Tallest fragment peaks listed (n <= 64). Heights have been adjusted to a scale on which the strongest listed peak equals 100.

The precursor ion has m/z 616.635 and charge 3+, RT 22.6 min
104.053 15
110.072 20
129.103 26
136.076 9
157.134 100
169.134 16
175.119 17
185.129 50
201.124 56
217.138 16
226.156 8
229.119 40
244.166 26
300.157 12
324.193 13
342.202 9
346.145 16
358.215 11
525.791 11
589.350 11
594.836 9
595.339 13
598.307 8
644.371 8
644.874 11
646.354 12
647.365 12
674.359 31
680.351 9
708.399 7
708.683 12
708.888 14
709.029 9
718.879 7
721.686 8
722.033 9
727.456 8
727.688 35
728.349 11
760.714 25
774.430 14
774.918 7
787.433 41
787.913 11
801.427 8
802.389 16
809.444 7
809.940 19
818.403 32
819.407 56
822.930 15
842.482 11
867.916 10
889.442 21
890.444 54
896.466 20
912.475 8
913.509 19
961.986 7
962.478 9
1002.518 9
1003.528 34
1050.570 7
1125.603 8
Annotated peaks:
912.48: y8+
1125.60: y11+ +GGV
680.35: y13++ +YA
802.39: y15++ +DE
867.92: y16++ +M
129.10: y1-H2O+
1050.57: y10-H2O+
525.79: y10-H2O++
217.14: a2+
104.05: imm M
136.08: imm Y
Possible sequences:
#1 IMDEYAGGVSKSFTTNK, 0.90
Mods: none
Calculated mass: 1846.8771 Da
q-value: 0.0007

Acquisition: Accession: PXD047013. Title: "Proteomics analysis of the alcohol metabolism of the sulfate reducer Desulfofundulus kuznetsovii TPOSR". The sample analysed here came from Desulfofundulus sp. TPOSR. Conditions of this sample: strain: TPOSR (DSM 110707); genome: GCF_011393055.1; material: cells; treatment: lactate (20 mM) as electron donor; time: mid-exponential phase. Peptides were produced with trypsin as the protease. Acquisition details: instrument Orbitrap Exploris 480, fragmentation HCD.